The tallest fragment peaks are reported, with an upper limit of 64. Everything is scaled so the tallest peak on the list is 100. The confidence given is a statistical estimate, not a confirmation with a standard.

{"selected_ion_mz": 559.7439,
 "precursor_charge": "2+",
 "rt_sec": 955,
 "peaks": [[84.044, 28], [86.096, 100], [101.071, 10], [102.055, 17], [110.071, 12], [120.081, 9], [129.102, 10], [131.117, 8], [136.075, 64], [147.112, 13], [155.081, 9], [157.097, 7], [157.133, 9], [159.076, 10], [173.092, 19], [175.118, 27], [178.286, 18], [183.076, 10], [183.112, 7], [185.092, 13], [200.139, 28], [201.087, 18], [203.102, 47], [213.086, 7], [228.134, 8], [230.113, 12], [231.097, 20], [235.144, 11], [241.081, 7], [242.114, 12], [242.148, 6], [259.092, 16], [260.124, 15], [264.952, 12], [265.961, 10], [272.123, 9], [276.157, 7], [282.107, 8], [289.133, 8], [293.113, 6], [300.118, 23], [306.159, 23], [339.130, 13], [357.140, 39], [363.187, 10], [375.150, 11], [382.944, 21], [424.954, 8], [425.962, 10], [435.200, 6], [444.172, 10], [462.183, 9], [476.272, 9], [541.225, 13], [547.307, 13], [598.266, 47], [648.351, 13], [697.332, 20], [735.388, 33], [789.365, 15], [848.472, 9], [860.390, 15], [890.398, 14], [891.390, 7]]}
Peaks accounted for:
| m/z | ion |
|---|---|
| 175.118 | y1 |
| 306.159 | y2 |
| 435.200 | y3 |
| 598.266 | y4 |
| 697.332 | y5 |
| 860.390 | y6 |
| 259.092 | b2 |
| 289.133 | y2-NH3 |
| 241.081 | b2-H2O |
| 102.055 | a1 |
| 231.097 | a2 |
| 84.044 | E-H2O immonium |
| 136.075 | Y immonium |
Match: EEYVYEMR
Confidence in the match: 0.99
Formula: C49H71N11O17S; Theoretical neutral mass: 1117.4750 Da; Error: -1.6 ppm; Explained intensity: 28%; Bonds covered: 6 of 7; From protein: Heat shock 70 kDa protein 4 (HSPA4, P34932); Location: 622-629; Taxon: Homo sapiens; Neutral mass: 1117.473 Da; Specificity: one end was not made by the enzyme; Order not shown by the fragments: none

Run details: The sample analysed here came from Homo sapiens. Recorded for this sample: material: conditioned medium; strain: leader subpopulation. The peptides result from digestion with trypsin. Note that the data were acquired on Thermo Orbitrap Fusion Lumos Tribrid with HCD fragmentation.